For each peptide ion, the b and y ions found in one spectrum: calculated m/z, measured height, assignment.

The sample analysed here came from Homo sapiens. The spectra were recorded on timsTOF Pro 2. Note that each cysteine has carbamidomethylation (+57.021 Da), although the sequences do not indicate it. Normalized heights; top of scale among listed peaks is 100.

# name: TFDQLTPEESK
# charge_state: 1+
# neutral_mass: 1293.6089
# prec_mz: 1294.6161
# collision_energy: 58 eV
      Peak        m/z     height annotation
-------------------------------------------
         1    492.209         37       b(4)
         2    492.230         79       y(4)
         3    589.283        100       y(5)
         4    605.293         42       b(5)
         5    690.330         47       y(6)
         6    706.341         57       b(6)
         7    803.415         78       y(7)
         8    931.473         10       y(8)
         9    932.436         36       b(8)
        10   1061.479         12       b(9)
END

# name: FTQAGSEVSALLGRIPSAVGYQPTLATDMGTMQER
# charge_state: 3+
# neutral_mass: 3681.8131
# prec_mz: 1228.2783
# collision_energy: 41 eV
      Peak        m/z     height annotation
-------------------------------------------
         1    432.220         31       y(3)
         2    448.219         61       b(4)
         3    563.261        100       y(4)
         4    709.375         45   b(14) 2+
         5    721.315         20       b(7)
         6    721.330         47       y(6)
         7    765.917        100   b(15) 2+
         8    789.866         61   y(14) 2+
         9    852.370         45       y(7)
        10    943.013         53   b(19) 2+
        11    967.397         44       y(8)
        12   1053.055         53   b(21) 2+
        13   1068.445         32       y(9)
        14   1077.004         25   y(20) 2+
        15   1117.084         38   b(22) 2+
        16   1133.546         65   y(21) 2+
        17   1139.482         31      y(10)
        18   1240.107         56   y(23) 2+
        19   1272.677         90   b(25) 2+
        20   1353.191         43   y(25) 2+
        21   1358.719         56   b(27) 2+
        22   1417.743         19      b(14)
        23   1530.828         34      b(15)
END

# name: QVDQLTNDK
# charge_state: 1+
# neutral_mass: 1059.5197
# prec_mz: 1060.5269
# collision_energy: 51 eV
      Peak        m/z     height annotation
-------------------------------------------
         1    262.140         64       y(2)
         2    471.220         62       b(4)
         3    477.230         27       y(4)
         4    584.304        100       b(5)
         5    590.314         52       y(5)
         6    685.352         57       b(6)
         7    718.373         36       y(6)
         8    799.394         66       b(7)
         9    833.400         44       y(7)
        10    914.421         59       b(8)
        11    932.468         46       y(8)
END

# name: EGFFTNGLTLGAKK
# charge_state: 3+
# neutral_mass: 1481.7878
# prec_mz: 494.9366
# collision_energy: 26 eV
      Peak        m/z     height annotation
-------------------------------------------
         1    275.208         14       y(2)
         2    309.203         38    y(6) 2+
         3    334.140         17       b(3)
         4    346.245         16       y(3)
         5    394.255         28    y(8) 2+
         6    403.266         58       y(4)
         7    451.277         30    y(9) 2+
         8    501.801         67   y(10) 2+
         9    516.350         41       y(5)
        10    575.335         52   y(11) 2+
        11    617.398        100       y(6)
        12    648.869         32   y(12) 2+
        13    677.380         51   y(13) 2+
        14    730.482         29       y(7)
        15    753.320         17       b(7)
        16    787.504         22       y(8)
        17    866.404          4       b(8)
        18    901.547         11       y(9)
        19   1002.594         14      y(10)
        20   1149.663          7      y(11)
END

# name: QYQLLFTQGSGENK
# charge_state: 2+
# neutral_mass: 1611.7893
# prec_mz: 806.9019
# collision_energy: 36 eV
      Peak        m/z     height annotation
-------------------------------------------
         1    292.129         65       b(2)
         2    420.188         11       b(3)
         3    447.220         48       y(4)
         4    533.272         49       b(4)
         5    591.273         13       y(6)
         6    646.356         84       b(5)
         7    793.424         37       b(6)
         8    820.380         88       y(8)
         9    967.448        100       y(9)
        10   1080.532         60      y(10)
        11   1193.616         59      y(11)
        12   1321.675         46      y(12)
END

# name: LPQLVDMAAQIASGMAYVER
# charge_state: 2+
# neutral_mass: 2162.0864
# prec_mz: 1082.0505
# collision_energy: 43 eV
      Peak        m/z     height annotation
-------------------------------------------
         1    339.203        100       b(3)
         2    452.287         79       b(4)
         3    551.355         39       b(5)
         4    637.330         69       y(5)
         5    768.371         65       y(6)
         6    825.392         46       y(7)
         7    868.460         77       b(8)
         8    912.424         75       y(8)
         9    939.497         72       b(9)
        10    983.461         31       y(9)
        11   1067.555         86      b(10)
        12   1224.604         93      y(11)
        13   1366.678         34      y(13)
        14   1497.719         30      y(14)
END

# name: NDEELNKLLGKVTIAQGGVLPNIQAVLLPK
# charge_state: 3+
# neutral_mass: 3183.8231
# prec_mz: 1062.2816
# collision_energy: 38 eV
      Peak        m/z     height annotation
-------------------------------------------
         1    819.957         52   b(15) 2+
         2    990.542         49   b(19) 2+
         3   1047.084         57   b(20) 2+
         4   1095.610        100   b(21) 2+
         5   1126.574         48      b(10)
         6   1205.762         83      y(11)
         7   1292.799         84   y(25) 2+
         8   1471.340         31   b(28) 2+
END

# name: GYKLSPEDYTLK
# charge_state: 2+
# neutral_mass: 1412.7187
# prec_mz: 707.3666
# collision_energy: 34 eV
      Peak        m/z     height annotation
-------------------------------------------
         1    260.197         27       y(2)
         2    349.187         13       b(3)
         3    361.245          7       y(3)
         4    462.271         67       b(4)
         5    524.308         22       y(4)
         6    549.303         50       b(5)
         7    639.335         12       y(5)
         8    646.356         16       b(6)
         9    768.377         12       y(6)
        10    775.398         14       b(7)
        11    865.430         73       y(7)
        12    890.425         20       b(8)
        13    952.462        100       y(8)
        14   1065.546         49       y(9)
        15   1154.536          9      b(10)
        16   1193.641          8      y(10)
        17   1267.620         14      b(11)
END

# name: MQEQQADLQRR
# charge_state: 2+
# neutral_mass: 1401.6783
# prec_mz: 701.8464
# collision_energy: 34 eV
      Peak        m/z     height annotation
-------------------------------------------
         1    389.149         62       b(3)
         2    517.208         27       b(4)
         3    572.363         60       y(4)
         4    645.266         46       b(5)
         5    831.330         62       b(7)
         6    886.485        100       y(7)
         7   1143.587         10       y(9)
         8   1228.574         41      b(10)
END

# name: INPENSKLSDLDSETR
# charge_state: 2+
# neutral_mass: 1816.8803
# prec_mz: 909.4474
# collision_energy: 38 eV
      Peak        m/z     height annotation
-------------------------------------------
         1    276.167         91       y(2)
         2    405.209         40       y(3)
         3    720.352        100       y(6)
         4    922.411         36       y(8)
         5    983.516         49       b(9)
         6   1163.590         43      y(10)
END

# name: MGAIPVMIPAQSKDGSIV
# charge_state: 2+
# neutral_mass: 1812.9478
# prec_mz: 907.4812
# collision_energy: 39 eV
      Peak        m/z     height annotation
-------------------------------------------
         1    260.106         56       b(3)
         2    373.190         87       b(4)
         3    569.312         48       b(6)
         4    618.346         48       y(6)
         5    700.352         60       b(7)
         6    705.378         44       y(7)
         7    813.436        100       b(8)
         8    904.473         17       y(9)
         9    910.489          9       b(9)
        10   1001.526         67      y(10)
        11   1109.585          8      b(11)
        12   1114.610         52      y(11)
        13   1245.651         42      y(12)
        14   1324.712         19      b(13)
        15   1441.772         26      y(14)
END

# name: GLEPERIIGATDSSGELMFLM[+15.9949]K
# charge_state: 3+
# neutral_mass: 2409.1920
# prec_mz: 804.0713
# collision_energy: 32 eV
      Peak        m/z     height annotation
-------------------------------------------
         1    554.301         74       y(4)
         2    626.830         84   b(12) 2+
         3    685.341         12       y(5)
         4    751.847        100   y(14) 2+
         5    864.931         60   y(16) 2+
         6    908.520         31       b(8)
         7    927.468         38       y(7)
         8    928.957         52   b(18) 2+
         9   1007.503         91   y(18) 2+
        10   1132.551         52   b(21) 2+
        11   1158.553         79      y(10)
END